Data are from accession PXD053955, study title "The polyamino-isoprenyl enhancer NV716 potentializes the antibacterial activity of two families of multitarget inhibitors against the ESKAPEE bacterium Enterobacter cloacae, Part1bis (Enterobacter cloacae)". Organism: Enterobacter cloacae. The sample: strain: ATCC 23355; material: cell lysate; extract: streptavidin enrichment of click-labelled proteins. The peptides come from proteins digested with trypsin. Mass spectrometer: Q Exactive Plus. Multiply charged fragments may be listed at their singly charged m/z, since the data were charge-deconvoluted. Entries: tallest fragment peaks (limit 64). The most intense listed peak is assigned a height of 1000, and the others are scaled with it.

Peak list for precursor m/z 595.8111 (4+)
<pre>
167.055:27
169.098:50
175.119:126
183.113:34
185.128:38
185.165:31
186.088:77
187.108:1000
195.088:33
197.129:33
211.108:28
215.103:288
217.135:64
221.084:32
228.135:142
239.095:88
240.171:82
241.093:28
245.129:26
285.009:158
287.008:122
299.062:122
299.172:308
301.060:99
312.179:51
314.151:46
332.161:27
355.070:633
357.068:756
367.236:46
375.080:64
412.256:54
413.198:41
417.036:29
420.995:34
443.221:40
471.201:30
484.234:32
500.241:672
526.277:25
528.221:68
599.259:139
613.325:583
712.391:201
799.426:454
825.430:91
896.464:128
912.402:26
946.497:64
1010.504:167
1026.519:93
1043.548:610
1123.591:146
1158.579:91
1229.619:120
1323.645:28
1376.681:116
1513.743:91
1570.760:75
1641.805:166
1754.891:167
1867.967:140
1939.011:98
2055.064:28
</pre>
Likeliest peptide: DVINALIAGHFADPFSVLGMHR
Confidence in the match: near certain
Mods: none | Formula: C108H166N30O29S | Calculated monoisotopic mass: 2379.2158 Da | Share of listed intensity explained: 64% | Cleavages seen: 19 of 21 | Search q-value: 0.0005 | Order not shown by the fragments: D1-V2, I3-N4
Marked peaks:
175.119 → y1+
185.128 → internal AL
186.088 → internal NA
187.108 → a2+
195.088 → internal GH
215.103 → b2+
217.135 → internal PF-CO
228.135 → internal IN
245.129 → internal PF
299.172 → internal INA
312.179 → y2+
314.151 → internal PFS-H2O
332.161 → internal PFS
412.256 → internal INAL
443.221 → y3+
471.201 → internal HFAD
500.241 → y4+
613.325 → y5+
712.391 → y6+
799.426 → y7+
946.497 → y8+
1026.519 → y9-NH3+
1043.548 → y9+
1158.579 → y10+
1229.619 → y11+
1376.681 → y12+
1513.743 → y13+
1570.760 → y14+
1641.805 → y15+
1754.891 → y16+
1867.967 → y17+
1939.011 → y18+